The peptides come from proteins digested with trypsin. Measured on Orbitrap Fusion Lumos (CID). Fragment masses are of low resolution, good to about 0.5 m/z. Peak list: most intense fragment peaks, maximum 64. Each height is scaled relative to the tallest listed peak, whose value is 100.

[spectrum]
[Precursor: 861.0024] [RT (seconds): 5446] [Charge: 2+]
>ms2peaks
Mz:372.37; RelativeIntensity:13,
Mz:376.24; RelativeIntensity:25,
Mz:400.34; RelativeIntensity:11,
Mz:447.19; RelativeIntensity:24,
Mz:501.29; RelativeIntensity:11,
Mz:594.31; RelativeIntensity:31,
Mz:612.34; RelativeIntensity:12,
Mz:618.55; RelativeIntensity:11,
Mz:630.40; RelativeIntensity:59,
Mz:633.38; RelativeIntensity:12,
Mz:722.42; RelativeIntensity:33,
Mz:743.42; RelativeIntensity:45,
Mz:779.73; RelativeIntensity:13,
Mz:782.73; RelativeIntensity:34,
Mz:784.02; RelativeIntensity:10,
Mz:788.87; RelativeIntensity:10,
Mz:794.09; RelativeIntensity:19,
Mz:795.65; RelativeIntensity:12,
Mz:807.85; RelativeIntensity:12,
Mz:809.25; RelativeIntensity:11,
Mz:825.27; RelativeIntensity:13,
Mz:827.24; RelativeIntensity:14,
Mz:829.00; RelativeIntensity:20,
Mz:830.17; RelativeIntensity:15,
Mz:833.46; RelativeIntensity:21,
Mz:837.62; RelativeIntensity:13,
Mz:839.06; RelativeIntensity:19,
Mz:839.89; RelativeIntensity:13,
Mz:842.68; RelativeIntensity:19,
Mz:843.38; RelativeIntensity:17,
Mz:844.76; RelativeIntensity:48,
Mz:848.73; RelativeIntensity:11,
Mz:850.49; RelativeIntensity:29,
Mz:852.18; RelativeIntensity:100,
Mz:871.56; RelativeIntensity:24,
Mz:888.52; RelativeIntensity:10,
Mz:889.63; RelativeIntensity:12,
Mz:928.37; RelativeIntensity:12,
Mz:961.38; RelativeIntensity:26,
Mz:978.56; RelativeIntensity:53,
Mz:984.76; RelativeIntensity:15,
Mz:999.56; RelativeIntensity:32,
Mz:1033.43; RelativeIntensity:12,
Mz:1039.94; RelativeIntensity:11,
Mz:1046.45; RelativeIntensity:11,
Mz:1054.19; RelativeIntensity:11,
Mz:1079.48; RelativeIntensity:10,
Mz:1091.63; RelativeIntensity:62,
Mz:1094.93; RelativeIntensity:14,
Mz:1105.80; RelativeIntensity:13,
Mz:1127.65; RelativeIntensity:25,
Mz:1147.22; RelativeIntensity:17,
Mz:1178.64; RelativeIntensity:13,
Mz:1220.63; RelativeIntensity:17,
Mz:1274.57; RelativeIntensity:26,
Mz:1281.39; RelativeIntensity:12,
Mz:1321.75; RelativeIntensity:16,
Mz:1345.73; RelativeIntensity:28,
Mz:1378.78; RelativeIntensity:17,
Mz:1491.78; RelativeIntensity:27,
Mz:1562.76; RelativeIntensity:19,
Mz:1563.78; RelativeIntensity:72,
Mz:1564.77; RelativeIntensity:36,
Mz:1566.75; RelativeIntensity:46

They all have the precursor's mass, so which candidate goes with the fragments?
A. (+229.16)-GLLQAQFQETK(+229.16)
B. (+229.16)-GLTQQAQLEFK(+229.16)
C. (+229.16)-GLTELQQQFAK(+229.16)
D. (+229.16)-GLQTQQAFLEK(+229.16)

C
Number of matched b and y ions: 4 for A, 7 for B, 18 for C and 5 for D.

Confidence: very strong
Fragment ions: 376.24 [y1], 400.34 [b2], 447.19 [y2], 501.29 [b3], 594.31 [y3], 612.34 [b4-H2O], 630.40 [b4], 722.42 [y4], 743.42 [b5], 833.46 [y5-NH3], 850.49 [y5], 852.18 [precursor-H2O(2+)], 871.56 [b6], 978.56 [y6], 999.56 [b7], 1091.63 [y7], 1127.65 [b8], 1220.63 [y8], 1274.57 [b9], 1321.75 [y9], 1345.73 [b10]